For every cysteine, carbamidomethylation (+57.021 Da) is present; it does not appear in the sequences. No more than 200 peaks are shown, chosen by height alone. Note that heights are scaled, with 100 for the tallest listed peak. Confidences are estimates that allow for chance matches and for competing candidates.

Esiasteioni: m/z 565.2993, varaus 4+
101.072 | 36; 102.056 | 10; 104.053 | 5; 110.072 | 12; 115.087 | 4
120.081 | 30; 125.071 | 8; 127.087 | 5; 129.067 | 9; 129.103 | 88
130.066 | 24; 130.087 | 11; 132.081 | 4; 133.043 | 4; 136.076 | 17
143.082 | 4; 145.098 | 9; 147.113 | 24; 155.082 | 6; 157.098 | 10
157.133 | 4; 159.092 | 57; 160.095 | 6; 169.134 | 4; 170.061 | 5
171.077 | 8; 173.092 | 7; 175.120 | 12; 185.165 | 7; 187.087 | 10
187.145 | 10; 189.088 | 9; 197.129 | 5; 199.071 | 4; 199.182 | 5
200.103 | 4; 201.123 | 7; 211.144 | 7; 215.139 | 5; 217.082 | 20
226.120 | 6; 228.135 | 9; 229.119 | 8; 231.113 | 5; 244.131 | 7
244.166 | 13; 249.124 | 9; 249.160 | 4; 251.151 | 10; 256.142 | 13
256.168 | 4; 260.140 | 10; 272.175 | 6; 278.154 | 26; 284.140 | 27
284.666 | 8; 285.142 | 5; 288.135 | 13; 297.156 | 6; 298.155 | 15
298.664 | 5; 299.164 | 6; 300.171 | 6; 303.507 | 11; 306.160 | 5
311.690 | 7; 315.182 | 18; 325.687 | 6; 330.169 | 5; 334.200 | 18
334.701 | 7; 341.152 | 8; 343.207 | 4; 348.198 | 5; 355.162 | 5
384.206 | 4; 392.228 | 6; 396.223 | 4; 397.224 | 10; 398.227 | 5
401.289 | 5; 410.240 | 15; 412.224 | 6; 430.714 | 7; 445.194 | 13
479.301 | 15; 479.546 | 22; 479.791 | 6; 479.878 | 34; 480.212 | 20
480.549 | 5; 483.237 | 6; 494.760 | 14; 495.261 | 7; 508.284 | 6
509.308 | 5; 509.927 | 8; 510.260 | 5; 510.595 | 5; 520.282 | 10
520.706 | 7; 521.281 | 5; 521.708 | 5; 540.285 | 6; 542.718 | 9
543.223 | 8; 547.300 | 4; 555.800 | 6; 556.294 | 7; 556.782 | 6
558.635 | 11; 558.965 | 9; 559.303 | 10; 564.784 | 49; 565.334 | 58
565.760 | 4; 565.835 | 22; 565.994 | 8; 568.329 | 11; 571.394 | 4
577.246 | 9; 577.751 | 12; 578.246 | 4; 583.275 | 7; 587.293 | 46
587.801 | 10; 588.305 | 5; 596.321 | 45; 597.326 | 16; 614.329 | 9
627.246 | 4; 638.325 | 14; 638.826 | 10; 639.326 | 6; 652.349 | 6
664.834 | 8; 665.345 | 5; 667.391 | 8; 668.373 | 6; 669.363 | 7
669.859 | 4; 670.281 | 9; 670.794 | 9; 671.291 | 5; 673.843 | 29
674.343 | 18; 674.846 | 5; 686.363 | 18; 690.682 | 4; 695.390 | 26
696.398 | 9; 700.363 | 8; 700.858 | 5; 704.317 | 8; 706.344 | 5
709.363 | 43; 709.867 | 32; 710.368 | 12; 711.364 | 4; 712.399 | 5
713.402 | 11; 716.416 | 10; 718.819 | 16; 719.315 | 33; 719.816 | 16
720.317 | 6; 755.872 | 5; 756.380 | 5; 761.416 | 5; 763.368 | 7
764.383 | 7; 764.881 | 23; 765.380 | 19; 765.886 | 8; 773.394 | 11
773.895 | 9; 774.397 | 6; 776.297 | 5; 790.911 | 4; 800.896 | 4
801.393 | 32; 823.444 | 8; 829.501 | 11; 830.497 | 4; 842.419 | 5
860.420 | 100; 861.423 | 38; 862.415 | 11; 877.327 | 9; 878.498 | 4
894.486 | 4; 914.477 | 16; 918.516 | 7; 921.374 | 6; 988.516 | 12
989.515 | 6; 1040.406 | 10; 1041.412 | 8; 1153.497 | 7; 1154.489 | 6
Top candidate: EGKIWVQAATWKPGADIEMK - 99%
Formula: C103H160N26O29S
Calculated monoisotopic mass: 2257.1565 Da
Precursor mass error: +5.1 ppm
Explained intensity: 40%
Measured neutral mass: 2257.168 Da
Stretches of unproven order: E1-W5, T10-W11, A15-D16, I17-E18
Fragment matches: 101.072 -> imm(Q), 102.056 -> a1, 104.053 -> imm(M), 129.103 -> y1-18, 130.087 -> y1-17, 147.113 -> y1, 159.092 -> imm(W), 160.095 -> imm(W) 13C, 226.120 -> internal PGA, 244.131 -> internal AAT, 278.154 -> y2, 297.156 -> b3-18, 298.664 -> b5-18^2+, 348.198 -> b6-18^2+, 410.240 -> b4-18, 412.224 -> b7-18^2+, 430.714 -> y8^2+, 494.760 -> y9^2+, 495.261 -> y9^2+ 13C, 520.282 -> y4, 521.281 -> y4 13C, 583.275 -> internal PGADIE, 596.321 -> b5-18, 597.326 -> b5-18 13C, 614.329 -> b5, 638.325 -> y11^2+, 638.826 -> y11^2+ 13C, 639.326 -> y11^2+ 13C2, 664.834 -> y12-18^2+, 673.843 -> y12^2+, 674.343 -> y12^2+ 13C, 674.846 -> y12^2+ 13C2, 695.390 -> b6-18, 696.398 -> b6-18 13C, 700.363 -> y13-18^2+, 700.858 -> y13-18^2+ 13C, 706.344 -> y6, 709.363 -> y13^2+, 709.867 -> y13^2+ 13C, 710.368 -> y13^2+ 13C2, 713.402 -> b6, 763.368 -> y7, 764.383 -> y14-18^2+, 764.881 -> y14-17^2+, 765.380 -> y14-17^2+ 13C, 765.886 -> y14-17^2+ 13C2, 773.394 -> y14^2+, 773.895 -> y14^2+ 13C, 774.397 -> y14^2+ 13C2, 823.444 -> b7-18, 860.420 -> y8, 861.423 -> y8 13C, 894.486 -> b8-18, 988.516 -> y9, 989.515 -> y9 13C

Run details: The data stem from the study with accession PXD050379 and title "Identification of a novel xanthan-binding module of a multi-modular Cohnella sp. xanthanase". Material from Cohnella sp. was analysed. Recorded for this sample: strain: 56 VKM B-36720; genome: JAZDQE000000000; material: culture supernatant (secretome); extract: in-gel tryptic digest. The proteins underwent trypsin digestion. Instrument = Q Exactive HF; fragmentation = HCD.